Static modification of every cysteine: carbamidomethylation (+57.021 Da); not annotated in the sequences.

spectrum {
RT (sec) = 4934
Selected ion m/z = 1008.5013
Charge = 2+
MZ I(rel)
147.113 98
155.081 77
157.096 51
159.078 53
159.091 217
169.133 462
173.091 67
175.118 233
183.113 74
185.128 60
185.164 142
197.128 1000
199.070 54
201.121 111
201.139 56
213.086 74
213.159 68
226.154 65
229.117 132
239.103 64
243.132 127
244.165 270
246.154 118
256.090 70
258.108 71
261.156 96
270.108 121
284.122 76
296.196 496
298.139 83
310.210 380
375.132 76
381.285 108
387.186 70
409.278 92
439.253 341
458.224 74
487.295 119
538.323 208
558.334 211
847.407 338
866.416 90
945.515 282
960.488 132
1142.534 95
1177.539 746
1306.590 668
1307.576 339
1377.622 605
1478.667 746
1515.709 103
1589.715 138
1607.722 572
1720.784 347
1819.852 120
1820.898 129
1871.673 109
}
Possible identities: {"VPVLETAEGCICEAGAIAR": "firm"}
Elemental formula: C84H142N24O29S2; Monoisotopic mass: 2014.9816 Da; Share of listed intensity explained: 74%; Bond coverage: 13 of 18; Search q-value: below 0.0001
Interpreted peaks: 175.12 y1 | 246.15 y2 | 487.30 y5 | 558.33 y6 | 847.41 y8 | 960.49 y9 | 1177.54 y11 | 1306.59 y12 | 1377.62 y13 | 1478.67 y14 | 1607.72 y15 | 1720.78 y16 | 1819.85 y17 | 197.13 b2 | 296.20 b3 | 409.28 b4 | 538.32 b5 | 1589.72 y15-H2O | 169.13 a2 | 381.29 a4 | 155.08 TA-H2O internal | 173.09 TA internal | 185.13 AI internal | 185.16 VL-CO internal | 213.16 VL internal | 243.13 LE internal | 258.11 AEG internal | 310.21 PVL internal | 439.25 PVLE internal

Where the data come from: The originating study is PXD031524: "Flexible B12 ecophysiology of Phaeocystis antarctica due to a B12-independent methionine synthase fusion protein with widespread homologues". Biological source: Phaeocystis antarctica. The sample was digested using trypsin. Source instrument: Q Exactive.